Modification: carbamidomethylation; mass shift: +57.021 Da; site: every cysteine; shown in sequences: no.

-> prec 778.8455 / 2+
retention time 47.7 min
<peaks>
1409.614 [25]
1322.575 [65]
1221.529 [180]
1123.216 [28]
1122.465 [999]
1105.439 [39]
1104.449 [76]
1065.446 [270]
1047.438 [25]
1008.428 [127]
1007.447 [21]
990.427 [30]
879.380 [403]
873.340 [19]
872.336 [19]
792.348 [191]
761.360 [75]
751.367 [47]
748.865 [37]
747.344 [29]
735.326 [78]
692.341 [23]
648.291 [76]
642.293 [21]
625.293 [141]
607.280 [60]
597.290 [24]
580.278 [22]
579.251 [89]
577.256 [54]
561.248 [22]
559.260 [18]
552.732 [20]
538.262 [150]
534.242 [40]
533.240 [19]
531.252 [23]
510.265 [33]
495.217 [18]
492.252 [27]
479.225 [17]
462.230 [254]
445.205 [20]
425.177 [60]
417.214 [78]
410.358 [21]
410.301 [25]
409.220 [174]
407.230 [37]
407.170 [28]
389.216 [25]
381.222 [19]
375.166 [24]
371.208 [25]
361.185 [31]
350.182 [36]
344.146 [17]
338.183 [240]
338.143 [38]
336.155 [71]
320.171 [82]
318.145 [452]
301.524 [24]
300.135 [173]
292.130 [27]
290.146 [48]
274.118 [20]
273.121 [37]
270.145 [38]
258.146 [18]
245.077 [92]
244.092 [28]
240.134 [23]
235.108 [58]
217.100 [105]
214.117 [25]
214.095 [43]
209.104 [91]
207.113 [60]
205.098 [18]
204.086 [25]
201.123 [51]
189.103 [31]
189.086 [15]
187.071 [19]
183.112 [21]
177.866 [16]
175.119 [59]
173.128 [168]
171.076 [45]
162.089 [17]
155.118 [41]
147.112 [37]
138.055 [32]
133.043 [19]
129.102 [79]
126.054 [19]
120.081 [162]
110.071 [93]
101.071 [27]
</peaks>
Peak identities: 290.146 = y2 +RD, 361.185 = y3 +A, 462.230 = y4 +T, 577.256 = y5 +D, 648.291 = y6 +A, 735.326 = y7 +S, 792.348 = y8 +G, 879.380 = y9 +S, 1008.428 = y10 +E, 1065.446 = y11 +G, 1122.465 = y12 +G, 1221.529 = y13 +V, 1322.575 = y14 +T, 1409.614 = y15 +S, 235.108 = b2 +FS, 336.155 = b3 +T, 273.121 = y2-NH3, 445.205 = y4-NH3, 1047.438 = y11-H2O, 1104.449 = y12-H2O, 1105.439 = y12-NH3, 552.732 = y12-H2O++, 217.100 = b2-H2O, 318.145 = b3-H2O, 417.214 = b4-H2O, 531.252 = b6-H2O, 207.113 = a2, 171.076 = ST-H2O internal, 173.128 = TV-CO internal, 183.112 = TV-H2O internal, 187.071 = GE internal, 189.086 = ST internal, 201.123 = TV internal, 214.117 = VGG internal, 240.134 = TVG-H2O internal, 244.092 = GGE internal, 258.146 = TVG internal, 120.081 = imm. F
Peptide: FSTVGGESGSADTARD (prob. 0.99)
Modified residues: none
Monoisotopic mass: 1555.6750 Da
Precursor mass error: +0.9 ppm
Matched intensity: 60%
Bond coverage: 14 of 15
Neutral mass: 1555.676 Da

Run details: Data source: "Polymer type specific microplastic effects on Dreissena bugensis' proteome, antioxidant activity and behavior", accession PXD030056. This sample is of Dreissena rostriformis bugensis origin. Sample conditions: material: digestive gland. enzyme=trypsin. Analysis was carried out on Q Exactive HF-X.